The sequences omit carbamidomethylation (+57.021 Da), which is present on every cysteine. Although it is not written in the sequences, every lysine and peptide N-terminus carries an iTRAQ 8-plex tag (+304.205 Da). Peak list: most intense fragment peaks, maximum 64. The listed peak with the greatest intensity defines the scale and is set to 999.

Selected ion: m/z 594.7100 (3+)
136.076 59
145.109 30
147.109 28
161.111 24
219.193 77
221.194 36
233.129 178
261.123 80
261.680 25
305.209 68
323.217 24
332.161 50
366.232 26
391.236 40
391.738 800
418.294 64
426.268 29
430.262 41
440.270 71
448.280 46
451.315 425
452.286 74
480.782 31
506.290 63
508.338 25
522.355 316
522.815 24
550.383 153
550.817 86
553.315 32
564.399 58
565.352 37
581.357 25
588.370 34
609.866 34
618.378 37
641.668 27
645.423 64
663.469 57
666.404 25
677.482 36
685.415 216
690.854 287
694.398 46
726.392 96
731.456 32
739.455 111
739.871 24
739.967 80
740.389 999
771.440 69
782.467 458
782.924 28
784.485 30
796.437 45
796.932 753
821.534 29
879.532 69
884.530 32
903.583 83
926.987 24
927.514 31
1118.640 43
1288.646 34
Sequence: VQLPHPEIIK [85%]
Modified residues: only the fixed ones; Precursor mass error: +3.2 ppm; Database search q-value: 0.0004; Precursor neutral mass: 1781.108 Da; Residues the ladder does not order: V1-L3, P4-H5, P6-E7
Peak assignments: 451.32: y1; 564.40: y2; 677.48: y3; 903.58: y5; 452.29: y5++; 645.42: b3; 879.53: b5; 440.27: b5++; 553.32: b7++; 609.87: b8++; 666.40: b9++; 305.21: whole tag

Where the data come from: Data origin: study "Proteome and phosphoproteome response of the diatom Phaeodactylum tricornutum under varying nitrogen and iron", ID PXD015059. Origin (species): Phaeodactylum tricornutum. The sample: material: cells. The peptides result from digestion with trypsin. Mass spectrometer: LTQ Orbitrap Velos.